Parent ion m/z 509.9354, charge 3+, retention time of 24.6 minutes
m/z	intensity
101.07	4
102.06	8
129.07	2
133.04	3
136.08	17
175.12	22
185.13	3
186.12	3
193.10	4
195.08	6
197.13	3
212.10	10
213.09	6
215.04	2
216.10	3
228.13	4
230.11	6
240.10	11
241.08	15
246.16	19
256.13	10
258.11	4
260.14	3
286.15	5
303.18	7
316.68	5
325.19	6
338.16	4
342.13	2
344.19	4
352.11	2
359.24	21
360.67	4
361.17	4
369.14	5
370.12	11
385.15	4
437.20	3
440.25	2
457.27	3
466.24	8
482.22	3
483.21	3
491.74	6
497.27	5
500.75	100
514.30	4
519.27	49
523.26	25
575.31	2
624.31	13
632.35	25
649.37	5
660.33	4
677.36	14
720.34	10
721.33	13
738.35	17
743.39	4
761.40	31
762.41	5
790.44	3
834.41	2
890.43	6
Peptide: SK[Carbamidomethyl]AIGYLNTGYQR
Match probability: 40%
Could also be: [Carbamidomethyl]-SKAIGYLNTGYQR (35%)
Precursor neutral mass: 1526.784 Da
Identified fragments for the first candidate: {"y1": 175.12, "y2": 303.18, "y3": 466.24, "y4": 523.26, "y5": 624.31, "y6": 738.35, "b3": 344.19, "b4": 457.27, "b5": 514.30, "b6": 677.36, "b7": 790.44, "y2-NH3": 286.15, "y6-H2O": 720.34, "y6-NH3": 721.33, "y6-H2O++": 360.67, "y6-NH3++": 361.17, "y7-NH3": 834.41, "b2-NH3": 256.13, "b4-NH3": 440.25, "b5-NH3": 497.27, "b6-NH3": 660.33, "a6": 649.37, "immonium Q": 101.07, "immonium Y": 136.08}

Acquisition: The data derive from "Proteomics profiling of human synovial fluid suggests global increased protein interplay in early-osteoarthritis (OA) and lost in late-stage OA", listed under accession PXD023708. The biological material was derived from Homo sapiens. Sample conditions: material: synovial fluid; clinical group: knee osteoarthritis. Cleaved with trypsin. Instrument used: Q Exactive HF-X. Fragmentation used: HCD.